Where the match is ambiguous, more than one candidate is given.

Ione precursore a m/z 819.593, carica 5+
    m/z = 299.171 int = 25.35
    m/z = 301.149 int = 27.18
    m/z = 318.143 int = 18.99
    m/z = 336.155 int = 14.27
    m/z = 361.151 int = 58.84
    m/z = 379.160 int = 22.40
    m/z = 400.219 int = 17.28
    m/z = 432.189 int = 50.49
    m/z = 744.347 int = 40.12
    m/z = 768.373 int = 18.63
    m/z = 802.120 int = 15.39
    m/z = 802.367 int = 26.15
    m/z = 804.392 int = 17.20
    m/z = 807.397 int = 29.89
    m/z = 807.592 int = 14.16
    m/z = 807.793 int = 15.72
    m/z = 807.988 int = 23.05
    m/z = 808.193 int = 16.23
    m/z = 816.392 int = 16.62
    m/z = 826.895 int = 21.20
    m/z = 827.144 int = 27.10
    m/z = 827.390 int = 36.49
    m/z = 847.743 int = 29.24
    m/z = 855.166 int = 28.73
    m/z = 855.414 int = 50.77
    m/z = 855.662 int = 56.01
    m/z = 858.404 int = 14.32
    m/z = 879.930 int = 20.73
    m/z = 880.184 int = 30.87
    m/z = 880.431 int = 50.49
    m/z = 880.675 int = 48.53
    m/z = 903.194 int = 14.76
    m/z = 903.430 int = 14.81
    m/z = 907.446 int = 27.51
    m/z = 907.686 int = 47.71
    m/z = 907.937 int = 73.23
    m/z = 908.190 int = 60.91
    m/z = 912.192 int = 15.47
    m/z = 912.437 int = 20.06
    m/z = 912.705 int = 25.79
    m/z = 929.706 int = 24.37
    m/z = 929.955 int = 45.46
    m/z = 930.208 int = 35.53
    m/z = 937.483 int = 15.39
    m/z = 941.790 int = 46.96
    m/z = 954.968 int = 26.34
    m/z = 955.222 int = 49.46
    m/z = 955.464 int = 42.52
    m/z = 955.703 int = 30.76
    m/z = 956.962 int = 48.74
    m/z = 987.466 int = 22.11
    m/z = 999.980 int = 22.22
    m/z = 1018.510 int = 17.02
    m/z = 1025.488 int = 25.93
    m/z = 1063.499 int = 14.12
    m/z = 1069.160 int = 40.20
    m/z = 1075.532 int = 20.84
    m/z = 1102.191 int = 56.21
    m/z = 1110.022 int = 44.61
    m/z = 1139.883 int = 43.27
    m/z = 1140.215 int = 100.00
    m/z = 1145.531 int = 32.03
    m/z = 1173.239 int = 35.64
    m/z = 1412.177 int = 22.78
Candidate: [+43.0058]-SFTAQVIVMNHPGEIHAGYSPVLDC[+57.0215]HTAHIAC[+57.0215]KFDK (about even)
Measured neutral mass: 4092.929 Da
Labelled peaks: {"y30+++ isotope": 1140.215, "y15++": 907.937, "b3-H2O+": 361.151, "y29+++": 1102.191, "b4-H2O+": 432.189, "y25+++": 941.790, "b17-NH3++": 929.955, "y19++": 1110.022, "y30+++": 1139.883, "y28+++": 1069.160, "y12++": 744.347, "y20++": 1145.531, "internal-TAQ": 301.149, "y27+++": 1025.488, "internal-AQV": 299.171, "y25++": 1412.177, "b3+": 379.160, "y17++": 999.980, "y26+++": 987.466, "y6+": 768.373, "internal-TAQV": 400.219, "y8+": 1018.510, "y14++": 858.404}

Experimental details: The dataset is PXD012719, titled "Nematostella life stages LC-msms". This one is from Nematostella vectensis. Proteins were cut into peptides with trypsin. Precursors were fragmented using HCD; instrument: Q Exactive.